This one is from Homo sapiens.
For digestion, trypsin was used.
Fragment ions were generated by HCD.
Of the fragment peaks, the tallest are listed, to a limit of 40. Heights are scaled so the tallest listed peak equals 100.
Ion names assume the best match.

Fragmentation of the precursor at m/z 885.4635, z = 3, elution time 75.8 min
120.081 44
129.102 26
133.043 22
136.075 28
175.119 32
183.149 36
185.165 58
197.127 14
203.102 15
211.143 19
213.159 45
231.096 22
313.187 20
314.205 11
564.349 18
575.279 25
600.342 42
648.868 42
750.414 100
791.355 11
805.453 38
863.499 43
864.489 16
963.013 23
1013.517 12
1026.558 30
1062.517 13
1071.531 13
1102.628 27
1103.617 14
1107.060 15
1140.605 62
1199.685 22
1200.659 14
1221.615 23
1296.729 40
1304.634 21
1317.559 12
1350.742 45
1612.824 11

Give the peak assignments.
175.119 y1 +R | 564.349 y4 +YLI | 750.414 y6 +GE | 863.499 y7 +L | 1026.558 y8 +Y | 1140.605 y9 +N | 1350.742 y11 +PI | 1612.824 y13 +FD | 963.013 y16^2 +PSK | 1221.615 y21^2 | 213.159 b2 +VL | 314.205 b3 +T | 1304.634 b12 | 185.165 a2 | 183.149 int. PI-28 | 203.102 int. TE-28 | 211.143 int. PI | 231.096 int. TE | 313.187 int. PSK | 575.279 int. PSKFD | 120.081 imm. F | 136.075 imm. Y

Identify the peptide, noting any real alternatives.
1) VLTEADTPSKFDPINYLGEYLIR, confident

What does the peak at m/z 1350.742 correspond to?
The annotation at m/z 1350.742 is y11, which stands for the last 11 residues (PINYLGEYLIR), charge 1+.

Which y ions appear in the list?
y1, y4, y6, y7, y8, y9, y11, y13, y16 and y21.